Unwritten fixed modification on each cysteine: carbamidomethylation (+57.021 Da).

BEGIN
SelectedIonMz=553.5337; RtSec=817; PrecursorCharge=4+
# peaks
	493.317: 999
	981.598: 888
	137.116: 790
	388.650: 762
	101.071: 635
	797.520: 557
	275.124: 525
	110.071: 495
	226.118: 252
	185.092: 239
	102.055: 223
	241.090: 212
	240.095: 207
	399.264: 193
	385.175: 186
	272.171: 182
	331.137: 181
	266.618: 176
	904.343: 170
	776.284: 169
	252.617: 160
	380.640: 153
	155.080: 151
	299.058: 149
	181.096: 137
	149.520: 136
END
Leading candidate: HHQEEDAGPTQPSPAK(+8)PQLK(+8), probability 90%
Modifications: a heavy SILAC label on K16 and a heavy SILAC label on K20; Elemental formula: C82[13C]12H147N25[15N]4O32; Mass error: +0.3 ppm; Intensity explained: 85%; Backbone bonds with an ion: 8 of 19; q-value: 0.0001; Taxon: Homo sapiens
Peak assignments:
  101.071 imm Q
  102.055 imm E
  110.071 imm H
  137.116 y1-H2O
  155.080 internal GP
  185.092 internal PS
  226.118 internal QP
  266.618 b4(2+)
  275.124 b2
  331.137 b5(2+)
  385.175 b3-H2O
  388.650 b6(2+)
  399.264 y7(2+)
  493.317 y4
  776.284 b6
  797.520 y7
  904.343 b8
  981.598 y9

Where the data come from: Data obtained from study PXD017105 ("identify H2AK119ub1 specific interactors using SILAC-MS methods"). Sample: Homo sapiens. Proteins were digested with trypsin. Spectra from Q Exactive, fragmentation method HCD.